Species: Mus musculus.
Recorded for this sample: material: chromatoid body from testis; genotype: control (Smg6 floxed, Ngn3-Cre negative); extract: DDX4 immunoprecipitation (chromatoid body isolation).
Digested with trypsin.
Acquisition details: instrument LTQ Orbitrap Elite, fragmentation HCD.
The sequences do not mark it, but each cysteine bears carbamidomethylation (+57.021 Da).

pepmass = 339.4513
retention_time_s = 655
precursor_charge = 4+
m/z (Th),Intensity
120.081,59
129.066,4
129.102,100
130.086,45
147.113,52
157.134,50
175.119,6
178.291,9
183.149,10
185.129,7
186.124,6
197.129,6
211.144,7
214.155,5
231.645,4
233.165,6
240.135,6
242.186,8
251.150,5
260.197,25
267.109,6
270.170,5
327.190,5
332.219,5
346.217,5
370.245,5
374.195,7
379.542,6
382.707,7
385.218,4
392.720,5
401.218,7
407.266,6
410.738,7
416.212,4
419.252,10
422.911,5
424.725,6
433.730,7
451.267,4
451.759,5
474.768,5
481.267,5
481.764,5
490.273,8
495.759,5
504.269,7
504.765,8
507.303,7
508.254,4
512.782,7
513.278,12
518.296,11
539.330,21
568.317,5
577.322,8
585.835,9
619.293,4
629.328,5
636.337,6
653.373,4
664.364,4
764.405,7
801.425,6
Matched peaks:
147.113  y_1
260.197  y_2
407.266  y_3
664.364  y_5
801.425  y_6
401.218  y_6++
585.835  y_9++
185.129  b_2
346.217  b_6++
410.738  b_7++
474.768  b_8++
129.102  y_1-H2O
130.086  y_1-NH3
242.186  y_2-H2O
518.296  y_4-NH3
512.782  y_8-H2O++
513.278  y_8-NH3++
577.322  y_9-NH3++
157.134  a_2
251.150  int IH
267.109  int HE
370.245  int IKQ
507.303  int KQIH
508.254  int QIHE
120.081  Imm-F
First choice: AIKQIHEQFIK - 0.99
Mods: none
Molecular formula: C63H103N17O16
Precursor error: -0.6 ppm
Cleavages seen: 7 of 10
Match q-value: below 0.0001
From protein: Synaptonemal complex protein 3 (Sycp3, M0QWF4)
Location: 192-202
Species: Mus musculus